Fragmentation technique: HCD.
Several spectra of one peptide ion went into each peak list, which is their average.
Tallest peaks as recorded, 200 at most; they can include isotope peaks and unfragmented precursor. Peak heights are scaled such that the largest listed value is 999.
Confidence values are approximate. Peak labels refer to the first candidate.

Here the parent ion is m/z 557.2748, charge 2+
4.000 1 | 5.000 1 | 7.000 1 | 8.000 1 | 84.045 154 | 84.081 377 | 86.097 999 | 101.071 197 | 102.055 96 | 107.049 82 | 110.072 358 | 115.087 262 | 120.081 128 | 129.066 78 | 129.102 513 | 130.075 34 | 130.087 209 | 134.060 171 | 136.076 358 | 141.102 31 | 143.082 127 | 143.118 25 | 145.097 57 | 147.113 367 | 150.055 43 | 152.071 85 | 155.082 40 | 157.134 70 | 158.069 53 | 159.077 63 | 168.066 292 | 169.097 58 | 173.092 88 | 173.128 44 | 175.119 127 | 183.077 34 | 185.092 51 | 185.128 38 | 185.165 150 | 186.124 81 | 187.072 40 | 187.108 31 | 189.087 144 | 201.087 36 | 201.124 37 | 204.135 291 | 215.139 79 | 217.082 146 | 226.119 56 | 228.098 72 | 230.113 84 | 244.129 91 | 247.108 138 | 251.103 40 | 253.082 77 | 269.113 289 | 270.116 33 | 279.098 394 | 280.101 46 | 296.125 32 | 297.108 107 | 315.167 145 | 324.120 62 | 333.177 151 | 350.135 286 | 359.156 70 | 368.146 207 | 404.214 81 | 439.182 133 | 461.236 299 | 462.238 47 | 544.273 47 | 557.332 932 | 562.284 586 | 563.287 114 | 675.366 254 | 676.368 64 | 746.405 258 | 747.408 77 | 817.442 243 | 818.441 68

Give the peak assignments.
147.113 (y1); 204.135 (y2); 333.177 (y3); 404.214 (y4); 461.236 (y5); 562.284 (y6); 675.366 (y7); 746.405 (y8); 817.442 (y9); 297.108 (b2); 368.146 (b3); 439.182 (b4); 129.102 (y1-H2O); 130.087 (y1-NH3); 186.124 (y2-H2O); 187.108 (y2-NH3); 315.167 (y3-H2O); 544.273 (y6-H2O); 279.098 (b2-H2O); 350.135 (b3-H2O); 168.066 (a1); 269.113 (a2); 101.071 (internal GA-CO); 115.087 (internal AA-CO); 129.066 (internal GA); 143.082 (internal AA); 145.097 (internal TA-CO); 155.082 (internal TA-H2O); 157.134 (internal AI-CO); 159.077 (internal TG); 173.092 (internal TA); 183.077 (internal AE-H2O); 185.128 (internal AI); 187.072 (internal EG); 201.087 (internal AE); 215.139 (internal IT); 226.119 (internal TAA-H2O); 230.113 (internal TGA); 244.129 (internal TAA); 359.156 (internal TGAE); 84.045 (Imm-E-H2O); 84.081 (Imm-K-NH3); 86.097 (Imm-L/I); 102.055 (Imm-E); 136.076 (Imm-Y); 270.116 (a2 isotope); 280.101 (b2-H2O isotope); 462.238 (y5 isotope); 563.287 (y6 isotope); 676.368 (y7 isotope); 747.408 (y8 isotope); 818.441 (y9 isotope)

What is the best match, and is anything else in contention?
Y[Dioxidation]TAAITGAEGK
Probability correct: 0.99
Lower-ranked matches: none

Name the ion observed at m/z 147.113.
Identity of m/z 147.113: y1 - the last residue (K), charge 1+.

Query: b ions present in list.
b2, b3 and b4.

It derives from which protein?
Small ribosomal subunit protein bS6 (rpsF, P02358), residues 25 to 35.